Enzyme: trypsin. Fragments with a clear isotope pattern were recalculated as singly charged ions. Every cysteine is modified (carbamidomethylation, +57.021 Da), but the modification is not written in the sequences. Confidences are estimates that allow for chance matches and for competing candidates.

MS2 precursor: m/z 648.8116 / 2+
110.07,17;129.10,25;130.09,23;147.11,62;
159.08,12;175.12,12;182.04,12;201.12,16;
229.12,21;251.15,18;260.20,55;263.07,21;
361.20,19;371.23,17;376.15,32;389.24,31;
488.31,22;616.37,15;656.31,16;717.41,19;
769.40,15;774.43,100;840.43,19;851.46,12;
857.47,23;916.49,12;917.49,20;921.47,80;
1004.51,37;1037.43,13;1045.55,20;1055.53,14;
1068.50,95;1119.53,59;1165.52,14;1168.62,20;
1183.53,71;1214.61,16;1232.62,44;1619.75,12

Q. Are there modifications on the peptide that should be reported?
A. Yes. Mods: oxidation on M3 and oxidation on M4.

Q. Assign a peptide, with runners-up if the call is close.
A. IDM(+15.99)M(+15.99)GTQVEIK (prob. 99%)

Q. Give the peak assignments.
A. {"y7": 774.43, "y9": 1068.50, "y8": 921.47, "y10": 1183.53, "y1": 147.11, "y10-CH4SO": 1119.53, "y2": 260.20, "y9-CH4SO": 1004.51, "b3": 376.15, "y3": 389.24, "y1-H2O": 129.10, "y8-CH4SO": 857.47, "y1-NH3": 130.09, "y4": 488.31, "int DM(+15.99)": 263.07, "b2": 229.12, "y6": 717.41, "y3-H2O": 371.23, "a2": 201.12, "y5": 616.37, "y10-H2O": 1165.52, "b9": 1037.43, "int GT": 159.08}

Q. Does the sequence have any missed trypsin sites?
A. Missed cleavages: none.